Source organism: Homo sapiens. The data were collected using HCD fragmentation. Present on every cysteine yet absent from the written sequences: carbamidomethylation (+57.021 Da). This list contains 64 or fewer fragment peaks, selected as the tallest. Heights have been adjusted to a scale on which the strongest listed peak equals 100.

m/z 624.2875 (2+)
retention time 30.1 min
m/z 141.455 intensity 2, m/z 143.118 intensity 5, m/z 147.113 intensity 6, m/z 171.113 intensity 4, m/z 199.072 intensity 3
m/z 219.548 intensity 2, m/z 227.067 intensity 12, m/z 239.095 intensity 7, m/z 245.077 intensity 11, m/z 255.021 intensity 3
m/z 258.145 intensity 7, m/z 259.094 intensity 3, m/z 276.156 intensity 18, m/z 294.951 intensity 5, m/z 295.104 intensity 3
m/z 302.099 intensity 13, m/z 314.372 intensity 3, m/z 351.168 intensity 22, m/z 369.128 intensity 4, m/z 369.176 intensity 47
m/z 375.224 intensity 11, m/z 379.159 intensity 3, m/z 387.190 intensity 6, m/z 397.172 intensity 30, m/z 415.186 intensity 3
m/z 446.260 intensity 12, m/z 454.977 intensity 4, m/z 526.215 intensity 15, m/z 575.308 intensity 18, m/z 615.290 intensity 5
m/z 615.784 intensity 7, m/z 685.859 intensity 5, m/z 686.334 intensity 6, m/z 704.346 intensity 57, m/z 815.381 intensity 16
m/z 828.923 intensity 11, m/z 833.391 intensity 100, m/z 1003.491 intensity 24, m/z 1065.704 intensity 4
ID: EDGLEEEAVEK (confidence 99%)
Chemical formula: C51H82N12O24 | Mass error: +3.2 ppm | Share of listed intensity explained: 73% | Cleavages seen: 9 of 10 | Source protein: Zinc phosphodiesterase ELAC protein 2 (ELAC2, Q9BQ52) | Protein positions: 690-700
Identified fragments:
* 147.113 = y1 +K
* 276.156 = y2 +E
* 375.224 = y3 +V
* 446.260 = y4 +A
* 575.308 = y5 +E
* 704.346 = y6 +E
* 833.391 = y7 +E
* 1003.491 = y9 +GL
* 245.077 = b2 +ED
* 302.099 = b3 +G
* 415.186 = b4 +L
* 258.145 = y2-H2O
* 686.334 = y6-H2O
* 815.381 = y7-H2O
* 227.067 = b2-H2O
* 397.172 = b4-H2O
* 526.215 = b5-H2O
* 387.190 = a4
* 143.118 = int(GL-CO)
* 171.113 = int(GL)
* 259.094 = int(EE)